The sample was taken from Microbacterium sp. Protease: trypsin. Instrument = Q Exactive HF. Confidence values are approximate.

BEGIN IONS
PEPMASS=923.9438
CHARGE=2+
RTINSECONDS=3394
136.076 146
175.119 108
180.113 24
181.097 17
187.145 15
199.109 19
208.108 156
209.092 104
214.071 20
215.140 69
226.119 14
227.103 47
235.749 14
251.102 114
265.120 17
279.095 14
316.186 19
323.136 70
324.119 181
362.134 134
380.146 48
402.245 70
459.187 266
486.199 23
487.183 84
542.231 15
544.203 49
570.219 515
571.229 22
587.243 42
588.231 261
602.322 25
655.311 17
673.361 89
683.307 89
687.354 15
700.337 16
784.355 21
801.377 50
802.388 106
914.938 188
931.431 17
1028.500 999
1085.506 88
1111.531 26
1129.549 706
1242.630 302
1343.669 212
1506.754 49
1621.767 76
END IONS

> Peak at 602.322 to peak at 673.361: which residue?
That is a gap of 71.039, so it matches alanine (A) (residue mass 71.037).

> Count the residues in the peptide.
16 residues long.

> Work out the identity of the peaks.
175.12	y1 +R
402.25	y3 +QV
602.32	y5 +AE
673.36	y6 +A
931.43	y8 +EE
1028.50	y9 +P
1129.55	y10 +T
1242.63	y11 +I
1343.67	y12 +T
1506.75	y13 +Y
1621.77	y14 +D
226.12	b2 +QP
1111.53	y10-18
802.39	y14-18(2+)
208.11	b2-18
209.09	b2-17
323.14	b3-18
324.12	b3-17
486.20	b4-18
487.18	b4-17
587.24	b5-18
588.23	b5-17
700.34	b6-18
801.38	b7-18
914.94	p-18(2+)
181.10	TP-18 internal
187.15	TI-28 internal
199.11	TP internal
215.14	TI internal
227.10	PE internal
251.10	DY-28 internal
265.12	YT internal
279.10	DY internal
316.19	TIT internal
362.13	DYT-18 internal
380.15	DYT internal
136.08	imm Y

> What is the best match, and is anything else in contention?
QPDYTITPEEAAEQVR
Est. probability: 99%